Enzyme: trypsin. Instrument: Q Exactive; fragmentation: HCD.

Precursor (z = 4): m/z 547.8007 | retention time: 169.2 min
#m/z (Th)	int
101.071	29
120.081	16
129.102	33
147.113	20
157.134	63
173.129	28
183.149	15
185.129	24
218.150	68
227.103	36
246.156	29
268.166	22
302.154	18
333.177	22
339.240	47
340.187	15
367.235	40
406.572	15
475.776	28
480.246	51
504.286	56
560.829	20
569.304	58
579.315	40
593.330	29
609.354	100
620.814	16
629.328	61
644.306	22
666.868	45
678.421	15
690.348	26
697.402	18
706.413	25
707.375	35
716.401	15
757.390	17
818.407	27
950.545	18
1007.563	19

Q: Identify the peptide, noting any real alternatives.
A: MGLVDQLVDPLGPGVKPPEAR - very strong, 99%

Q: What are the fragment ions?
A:
- immonium Q, 101.07
- y2, 246.16
- int. PLG, 268.17
- b3, 302.15
- y12³⁺, 406.57
- y9²⁺, 475.78
- y10²⁺, 504.29
- y11²⁺, 560.83
- y5, 569.30
- y12²⁺, 609.35
- b6, 644.31
- y13²⁺, 666.87
- y6, 697.40
- y14²⁺, 716.40
- b7, 757.39
- y9, 950.55
- y10, 1007.56

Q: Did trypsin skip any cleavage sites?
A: There are none.

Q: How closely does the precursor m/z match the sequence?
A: m/z calculated: 547.8003. Resulting error: +0.7 ppm.

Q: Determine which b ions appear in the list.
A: b3, b6 and b7.

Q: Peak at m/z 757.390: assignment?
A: m/z 757.390 corresponds to b7, i.e. the first 7 residues (MGLVDQL), charge 1+.